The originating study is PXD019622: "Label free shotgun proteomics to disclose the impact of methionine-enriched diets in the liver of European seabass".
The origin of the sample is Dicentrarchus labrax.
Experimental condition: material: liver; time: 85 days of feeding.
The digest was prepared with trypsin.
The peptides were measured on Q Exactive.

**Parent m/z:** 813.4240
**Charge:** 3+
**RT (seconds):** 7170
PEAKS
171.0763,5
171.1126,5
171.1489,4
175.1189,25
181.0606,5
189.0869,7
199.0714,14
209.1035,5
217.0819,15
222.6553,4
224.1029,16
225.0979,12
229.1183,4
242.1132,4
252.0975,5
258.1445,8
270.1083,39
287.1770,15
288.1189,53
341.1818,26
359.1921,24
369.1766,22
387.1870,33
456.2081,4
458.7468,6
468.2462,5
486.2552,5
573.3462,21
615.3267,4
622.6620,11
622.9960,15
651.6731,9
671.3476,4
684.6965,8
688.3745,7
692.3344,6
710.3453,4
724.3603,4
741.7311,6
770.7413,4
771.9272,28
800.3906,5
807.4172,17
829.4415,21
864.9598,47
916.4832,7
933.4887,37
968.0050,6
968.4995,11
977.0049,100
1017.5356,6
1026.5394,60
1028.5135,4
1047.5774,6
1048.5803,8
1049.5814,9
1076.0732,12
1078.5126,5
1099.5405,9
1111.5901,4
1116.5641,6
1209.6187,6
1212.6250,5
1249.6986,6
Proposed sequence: ESAVVSHADSLLLAEVEDEIRR [99%]
Elemental formula: C103H172N30O38
Theoretical neutral mass: 2437.2449 Da
Error: +2.2 ppm
Backbone bonds with an ion: 15 of 21
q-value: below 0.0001
Taxon: Dicentrarchus labrax
Stretches of unproven order: E1-S2, S10-L12, A14-E15, V16-E17, I20-R21
Marked peaks: 175.1189: y1; 222.6553: y3^2+; 573.3462: y4; 287.1770: y4^2+; 688.3745: y5; 916.4832: y7; 458.7468: y7^2+; 1116.5641: y9; 615.3267: y10^2+; 771.9272: y13^2+; 829.4415: y14^2+; 864.9598: y15^2+; 933.4887: y16^2+; 977.0049: y17^2+; 1026.5394: y18^2+; 1076.0732: y19^2+; 1111.5901: y20^2+; 217.0819: b2; 288.1189: b3; 387.1870: b4; 486.2552: b5; 710.3453: b7; 1209.6187: b12; 671.3476: y5-NH3; 800.3906: y6-NH3; 1099.5405: y9-NH3; 1212.6250: y10-NH3; 968.0050: y17-H2O^2+; 968.4995: y17-NH3^2+; 1017.5356: y18-H2O^2+; 199.0714: b2-H2O; 270.1083: b3-H2O; 369.1766: b4-H2O; 468.2462: b5-H2O; 692.3344: b7-H2O; 1078.5126: b11-H2O; 189.0869: a2; 359.1921: a4; 807.4172: parent-H2O^3+; 171.1126: internal AV; 209.1035: internal HA; 225.0979: internal SH; 229.1183: internal EV; 258.1445: internal SAV